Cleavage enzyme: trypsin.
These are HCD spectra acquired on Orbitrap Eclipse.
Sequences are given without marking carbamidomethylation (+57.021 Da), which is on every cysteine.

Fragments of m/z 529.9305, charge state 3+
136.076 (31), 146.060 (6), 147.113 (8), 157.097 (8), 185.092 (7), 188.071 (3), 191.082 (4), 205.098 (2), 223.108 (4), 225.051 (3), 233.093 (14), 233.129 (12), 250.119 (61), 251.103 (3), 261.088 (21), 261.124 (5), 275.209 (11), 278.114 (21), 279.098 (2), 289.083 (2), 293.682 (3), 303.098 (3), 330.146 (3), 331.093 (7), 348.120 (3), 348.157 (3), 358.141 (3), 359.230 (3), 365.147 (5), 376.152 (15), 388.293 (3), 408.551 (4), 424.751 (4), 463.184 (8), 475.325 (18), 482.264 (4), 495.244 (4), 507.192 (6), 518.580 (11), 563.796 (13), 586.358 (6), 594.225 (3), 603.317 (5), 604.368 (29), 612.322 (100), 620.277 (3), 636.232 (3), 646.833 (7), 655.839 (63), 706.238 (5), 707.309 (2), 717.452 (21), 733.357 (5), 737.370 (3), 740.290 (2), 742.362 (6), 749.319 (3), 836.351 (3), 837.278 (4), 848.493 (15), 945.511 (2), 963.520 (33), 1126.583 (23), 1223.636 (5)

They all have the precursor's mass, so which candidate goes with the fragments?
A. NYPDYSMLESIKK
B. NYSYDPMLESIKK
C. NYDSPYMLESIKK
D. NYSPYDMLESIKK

Which one? D, NYSPYDMLESIKK. Matched fragment ions of the b and y series: 13 for A, 16 for B, 13 for C and 20 for D.

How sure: very strong, 99%
Peak assignments:
y(10)++: 612.322
y(11)++: 655.839
a(2): 250.119
y(8): 963.520
immonium Y: 136.076
y(5): 604.368
y(9): 1126.583
y(6): 717.452
b(2): 278.114
b(2)-NH3: 261.088
y(4): 475.325
y(7): 848.493
int PYD: 376.152
int YS-H2O: 233.093
y(9)++: 563.796
int PY-CO: 233.129
y(2): 275.209
int SPYD: 463.184
int SP-CO: 157.097
y(1): 147.113
y(11)-H2O++: 646.833
int SP: 185.092
y(5)-H2O: 586.358
int PYDM: 507.192
y(10)-H2O++: 603.317
int PY: 261.124
b(3): 365.147
y(10): 1223.636
y(8)++: 482.264
y(10)+++: 408.551
y(7)++: 424.751
int YS-CO: 223.108
int YS: 251.103
int PYDML: 620.277
int YSP: 348.157
y(5)-H2O++: 293.682
int YSP-H2O: 330.146
y(3): 388.293
b(3)-NH3: 348.120
int PYDMLE: 749.319
y(6)++: 359.230
y(12)++: 737.370
y(8)-H2O: 945.511
int YD: 279.098
b(6): 740.290